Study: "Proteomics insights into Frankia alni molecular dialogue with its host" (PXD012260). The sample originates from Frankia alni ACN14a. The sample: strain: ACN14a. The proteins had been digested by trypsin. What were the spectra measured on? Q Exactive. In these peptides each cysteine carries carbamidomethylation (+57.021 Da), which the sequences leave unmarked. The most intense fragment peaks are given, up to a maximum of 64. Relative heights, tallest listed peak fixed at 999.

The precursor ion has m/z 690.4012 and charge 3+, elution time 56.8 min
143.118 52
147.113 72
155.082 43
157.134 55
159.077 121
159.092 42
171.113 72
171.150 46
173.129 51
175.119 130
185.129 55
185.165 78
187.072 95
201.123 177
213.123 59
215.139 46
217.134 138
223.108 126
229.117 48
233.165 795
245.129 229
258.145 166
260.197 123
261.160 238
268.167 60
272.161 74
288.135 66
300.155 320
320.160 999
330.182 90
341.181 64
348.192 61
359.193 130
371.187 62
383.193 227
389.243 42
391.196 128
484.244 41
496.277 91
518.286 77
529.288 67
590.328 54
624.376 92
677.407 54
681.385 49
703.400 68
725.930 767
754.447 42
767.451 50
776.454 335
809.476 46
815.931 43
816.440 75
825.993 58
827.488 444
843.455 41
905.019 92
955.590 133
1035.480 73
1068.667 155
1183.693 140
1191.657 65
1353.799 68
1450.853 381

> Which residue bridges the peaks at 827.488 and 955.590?
For a gap of 128.102, the match is lysine (K), with residue mass 128.095.

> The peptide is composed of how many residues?
The peptide has 19 residues.

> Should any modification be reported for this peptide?
Nope.

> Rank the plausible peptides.
LFSAVTPGLDIKPLVEELK - almost certain

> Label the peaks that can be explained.
- int AV-CO, 143.118
- y1, 147.113
- int PG, 155.082
- int SA, 159.077
- int AV, 171.113
- int VT-CO, 173.129
- int VT, 201.123
- int LD, 229.117
- a2, 233.165
- int SAV, 258.145
- y2, 260.197
- b2, 261.160
- int PGL, 268.167
- int AVT, 272.161
- b3-H2O, 330.182
- b3, 348.192
- int SAVT, 359.193
- int PGLD, 383.193
- y3, 389.243
- int PGLDI, 496.277
- y4, 518.286
- int PGLDIK, 624.376
- y12++, 677.407
- int PLVEEL, 681.385
- y13++, 725.930
- b15-H2O++, 767.451
- b15++, 776.454
- y7-H2O, 809.476
- y15++, 825.993
- y7, 827.488
- y17++, 905.019
- y8, 955.590
- y9, 1068.667
- y10, 1183.693
- y12, 1353.799
- y13, 1450.853

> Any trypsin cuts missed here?
No missed sites.

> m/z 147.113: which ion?
m/z 147.113 is due to y1, that is, the last residue (K), charge 1+.

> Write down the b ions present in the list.
b2, b3 and b15.